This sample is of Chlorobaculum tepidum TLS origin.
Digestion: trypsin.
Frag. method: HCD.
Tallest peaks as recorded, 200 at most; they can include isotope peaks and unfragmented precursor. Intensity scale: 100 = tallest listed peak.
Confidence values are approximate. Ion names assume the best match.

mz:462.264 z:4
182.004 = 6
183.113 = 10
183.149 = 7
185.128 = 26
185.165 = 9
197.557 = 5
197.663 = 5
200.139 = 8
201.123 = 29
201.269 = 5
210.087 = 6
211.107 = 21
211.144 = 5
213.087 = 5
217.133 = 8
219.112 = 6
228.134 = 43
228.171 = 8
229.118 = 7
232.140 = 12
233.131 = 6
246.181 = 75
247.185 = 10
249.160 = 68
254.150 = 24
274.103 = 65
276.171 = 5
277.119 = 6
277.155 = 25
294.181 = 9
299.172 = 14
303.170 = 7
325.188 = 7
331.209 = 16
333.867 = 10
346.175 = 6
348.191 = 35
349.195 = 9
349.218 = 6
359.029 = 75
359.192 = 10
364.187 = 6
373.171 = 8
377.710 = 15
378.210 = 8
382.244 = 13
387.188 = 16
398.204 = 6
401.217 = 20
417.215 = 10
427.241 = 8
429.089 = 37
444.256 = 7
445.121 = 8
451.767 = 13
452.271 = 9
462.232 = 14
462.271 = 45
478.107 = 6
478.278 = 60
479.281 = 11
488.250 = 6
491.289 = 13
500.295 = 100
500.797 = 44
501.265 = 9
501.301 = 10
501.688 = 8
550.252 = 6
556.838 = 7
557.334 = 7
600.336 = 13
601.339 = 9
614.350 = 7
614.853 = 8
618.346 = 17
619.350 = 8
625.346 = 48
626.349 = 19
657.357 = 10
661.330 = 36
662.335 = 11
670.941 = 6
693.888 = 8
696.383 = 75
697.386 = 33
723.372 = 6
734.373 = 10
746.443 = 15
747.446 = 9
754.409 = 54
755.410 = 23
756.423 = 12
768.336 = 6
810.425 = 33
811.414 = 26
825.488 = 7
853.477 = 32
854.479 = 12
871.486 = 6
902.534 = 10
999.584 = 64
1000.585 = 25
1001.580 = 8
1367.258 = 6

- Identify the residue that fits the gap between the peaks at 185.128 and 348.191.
  The residue matching the gap of 163.063 is tyrosine (Y), residue mass 163.063.

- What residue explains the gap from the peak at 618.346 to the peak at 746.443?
  The gap equals 128.097 and corresponds to lysine (K), which has a residue mass of 128.095.

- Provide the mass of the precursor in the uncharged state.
  1845.027 Da, the result of (m/z minus 1.00728) times 4.

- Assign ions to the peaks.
  246.18 [y2]; 618.35 [y5]; 746.44 [y6]; 902.53 [y8]; 451.77 [y8++]; 999.58 [y9]; 500.30 [y9++]; 333.87 [y9+++]; 556.84 [y10++]; 614.35 [y11++]; 185.13 [b2]; 348.19 [b3]; 734.37 [b7]; 614.85 [b12++]; 228.17 [y2-H2O]; 600.34 [y5-H2O]; 491.29 [y9-H2O++]; 254.15 [internal-PGV]; 274.10 [internal-SAD]; 346.18 [internal-YLS-H2O]; 364.19 [internal-YLS]; 373.17 [internal-KED]; 382.24 [internal-PGVK]; 387.19 [internal-LSAD]; 501.27 [internal-KKED]; 247.19 [y2 isotope]; 349.20 [b3 isotope]; 452.27 [y8++ isotope]; 500.80 [y9++ isotope]; 501.30 [y9++ 2nd isotope]; 557.33 [y10++ isotope]; 601.34 [y5-H2O isotope]; 619.35 [y5 isotope]; 747.45 [y6 isotope]; 1000.59 [y9 isotope]

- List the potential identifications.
    AIYLSADIPGVKKEDVK 0.99
Likely co-fragmented peptide: LNAFFVGR/2 at m/z 462.26, with 228.13 [b2]; 232.14 [y2]; 299.17 [b3]; 331.21 [y3]; 478.28 [y4]; 625.35 [y5]; 696.38 [y6]; 810.43 [y7]